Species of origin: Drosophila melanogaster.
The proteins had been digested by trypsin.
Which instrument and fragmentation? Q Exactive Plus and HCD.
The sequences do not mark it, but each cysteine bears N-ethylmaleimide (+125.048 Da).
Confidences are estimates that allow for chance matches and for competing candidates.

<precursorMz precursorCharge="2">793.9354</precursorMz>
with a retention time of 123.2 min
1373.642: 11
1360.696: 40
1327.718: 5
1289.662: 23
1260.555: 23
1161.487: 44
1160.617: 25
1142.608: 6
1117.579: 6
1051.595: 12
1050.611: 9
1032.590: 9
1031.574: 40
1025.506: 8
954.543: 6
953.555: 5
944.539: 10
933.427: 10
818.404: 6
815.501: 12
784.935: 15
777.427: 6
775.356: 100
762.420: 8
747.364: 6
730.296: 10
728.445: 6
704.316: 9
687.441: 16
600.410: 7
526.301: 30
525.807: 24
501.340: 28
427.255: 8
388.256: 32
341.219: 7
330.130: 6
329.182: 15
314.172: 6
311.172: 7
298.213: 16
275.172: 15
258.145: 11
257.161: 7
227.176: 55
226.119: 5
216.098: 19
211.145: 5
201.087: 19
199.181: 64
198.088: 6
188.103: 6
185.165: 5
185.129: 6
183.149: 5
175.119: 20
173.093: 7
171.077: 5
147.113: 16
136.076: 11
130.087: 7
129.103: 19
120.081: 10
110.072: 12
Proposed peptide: LLAEQ[Deamidated]SEQSVLLQK
Assignment confidence: secure, 99%
Modifications: deamidation on Q5
Chemical formula: C69H119N17O25
Mass error: -0.0 ppm
Matched intensity: 54%
Backbone bonds with an ion: 12 of 13
Source protein: GH01576p (msk, Q86NK4)
Observed mass: 1585.856 Da
Peak assignments:
y1: 147.113
y2: 275.172
y3: 388.256
y4: 501.340
y5: 600.410
y6: 687.441
y7: 815.501
y8: 944.539
y9: 1031.574
y10: 1160.617
y11: 1289.662
y12: 1360.696
b2: 227.176
b3: 298.213
b4: 427.255
y1-H2O: 129.103
y1-NH3: 130.087
y2-H2O: 257.161
y2-NH3: 258.145
y10-H2O: 1142.608
a2: 199.181
p-H2O++: 784.935
int AE-CO: 173.093
int LA: 185.129
int QS-CO: 188.103
int QS-H2O: 198.088
int AE: 201.087
int QS: 216.098
int LAE: 314.172
int AEQ[Deamidated]: 330.130